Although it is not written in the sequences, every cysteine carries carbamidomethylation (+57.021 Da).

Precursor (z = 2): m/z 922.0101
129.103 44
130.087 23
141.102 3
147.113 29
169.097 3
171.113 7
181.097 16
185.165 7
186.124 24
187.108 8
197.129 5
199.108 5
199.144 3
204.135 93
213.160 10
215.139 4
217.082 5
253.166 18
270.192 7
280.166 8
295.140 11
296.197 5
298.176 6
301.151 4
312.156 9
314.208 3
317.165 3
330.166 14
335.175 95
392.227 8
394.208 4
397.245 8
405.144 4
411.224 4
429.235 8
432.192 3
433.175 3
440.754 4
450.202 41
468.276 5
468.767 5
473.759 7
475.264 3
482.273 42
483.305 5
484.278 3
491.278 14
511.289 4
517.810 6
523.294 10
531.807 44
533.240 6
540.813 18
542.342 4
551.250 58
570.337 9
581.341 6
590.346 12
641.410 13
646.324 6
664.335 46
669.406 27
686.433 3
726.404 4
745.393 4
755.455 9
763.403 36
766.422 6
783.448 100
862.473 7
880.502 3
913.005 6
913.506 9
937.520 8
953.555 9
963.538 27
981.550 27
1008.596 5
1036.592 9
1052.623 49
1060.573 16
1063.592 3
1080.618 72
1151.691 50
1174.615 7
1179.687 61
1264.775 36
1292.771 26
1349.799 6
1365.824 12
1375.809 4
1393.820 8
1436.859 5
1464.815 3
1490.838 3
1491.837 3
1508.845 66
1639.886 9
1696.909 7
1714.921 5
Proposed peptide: IRVNSVNPTVVLTDMGK 0.99
Precursor error: +1.3 ppm
Explained intensity: 92%
Bond coverage: 14 of 16
Protein match: Carbonyl reductase [NADPH] 2 (Cbr2, P08074)
Protein's organism: Mus musculus
Measured neutral mass: 1842.006 Da
Annotated peaks: 147.113: y1 +K; 204.135: y2 +G; 335.175: y3 +M; 450.202: y4 +D; 551.250: y5 +T; 664.335: y6 +L; 763.403: y7 +V; 862.473: y8 +V; 1060.573: y10 +PT; 1174.615: y11 +N; 270.192: b2 +IR; 483.305: b4 +VN; 570.337: b5 +S; 669.406: b6 +V; 783.448: b7 +N; 880.502: b8 +P; 440.754: b8²⁺; 981.550: b9 +T; 491.278: b9²⁺; 1080.618: b10 +V; 540.813: b10²⁺; 1179.687: b11 +V; 590.346: b11²⁺; 1292.771: b12 +L; 1393.820: b13 +T; 1508.845: b14 +D; 1639.886: b15 +M; 1696.909: b16 +G; 129.103: y1-H2O; 130.087: y1-NH3; 186.124: y2-H2O; 187.108: y2-NH3; 317.165: y3-H2O; 432.192: y4-H2O; 433.175: y4-NH3; 533.240: y5-H2O; 646.324: y6-H2O; 745.393: y7-H2O; 253.166: b2-NH3; 766.422: b7-NH3; 963.538: b9-H2O; 482.273: b9-H2O²⁺; 1063.592: b10-NH3; 531.807: b10-H2O²⁺; 581.341: b11-H2O²⁺; 1375.809: b13-H2O; 1490.838: b14-H2O; 542.342: a5; 641.410: a6; 755.455: a7; 953.555: a9; 1052.623: a10; 1151.691: a11; 1264.775: a12; 1365.824: a13; 913.005: p-H2O²⁺; 913.506: p-NH3²⁺; 171.113: PT-CO internal; 181.097: PT-H2O internal; 185.165: VL-CO internal; 197.129: LT-H2O internal; 199.108: PT internal; 199.144: VV internal; 213.160: VL internal; 215.139: LT internal; 217.082: TD internal; 280.166: PTV-H2O internal; 296.197: VLT-H2O internal; 298.176: PTV internal; 301.151: VNS internal; 312.156: LTD-H2O internal; 314.208: VLT internal; 330.166: LTD internal; 397.245: PTVV internal; 405.144: TDMG internal; 429.235: VLTD internal; 1491.837: b14-H2O 13C

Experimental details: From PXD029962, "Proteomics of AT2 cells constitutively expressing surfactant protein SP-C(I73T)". The sample was taken from Mus musculus. Experimental condition: strain: C57BL/6J; material: isolated lung alveolar type 2 cells; genotype: Sftpc I73T knock-in with Emc3 deletion in AT2 cells (I73T/CreERT;Emc3 flox/flox). Protein cleavage by trypsin. How were the spectra acquired? On Q Exactive HF, using HCD.